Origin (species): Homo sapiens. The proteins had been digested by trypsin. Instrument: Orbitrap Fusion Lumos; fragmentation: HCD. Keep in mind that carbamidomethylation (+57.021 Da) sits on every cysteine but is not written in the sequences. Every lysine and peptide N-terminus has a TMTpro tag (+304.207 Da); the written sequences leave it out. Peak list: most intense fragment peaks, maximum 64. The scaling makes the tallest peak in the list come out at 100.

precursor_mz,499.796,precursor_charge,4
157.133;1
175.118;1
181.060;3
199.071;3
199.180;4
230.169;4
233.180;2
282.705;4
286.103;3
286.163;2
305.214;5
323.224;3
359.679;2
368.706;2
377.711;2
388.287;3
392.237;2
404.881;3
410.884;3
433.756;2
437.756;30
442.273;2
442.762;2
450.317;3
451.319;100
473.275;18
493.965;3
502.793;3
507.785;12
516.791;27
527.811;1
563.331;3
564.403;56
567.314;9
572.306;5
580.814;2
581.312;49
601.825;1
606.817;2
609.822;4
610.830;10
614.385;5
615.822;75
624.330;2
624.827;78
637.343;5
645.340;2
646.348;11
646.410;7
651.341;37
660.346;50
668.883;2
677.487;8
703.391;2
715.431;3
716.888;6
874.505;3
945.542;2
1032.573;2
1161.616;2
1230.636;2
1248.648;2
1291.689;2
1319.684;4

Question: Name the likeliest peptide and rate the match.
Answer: RAVAGDASESALLK, probability 99%

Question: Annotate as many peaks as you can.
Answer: {"282.705": "y(2)++", "305.214": "tag ion", "437.756": "b(6)++", "451.319": "y(1)", "473.275": "b(7)++", "507.785": "b(8)-H2O++", "516.791": "b(8)++", "564.403": "y(2)", "572.306": "b(9)-H2O++", "581.312": "b(9)++", "615.822": "b(10)-H2O++", "624.827": "b(10)++", "651.341": "b(11)-H2O++", "660.346": "b(11)++", "677.487": "y(3)", "716.888": "b(12)++", "874.505": "b(6)", "945.542": "b(7)", "1032.573": "b(8)", "1161.616": "b(9)", "1230.636": "b(10)-H2O", "1248.648": "b(10)", "1291.689": "a(11)", "1319.684": "b(11)"}

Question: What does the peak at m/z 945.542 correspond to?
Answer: That peak, m/z 945.542, is b(7): the first 7 residues (RAVAGDA), charge 1+.

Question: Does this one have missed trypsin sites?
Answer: The number of missed sites is 1: after R1.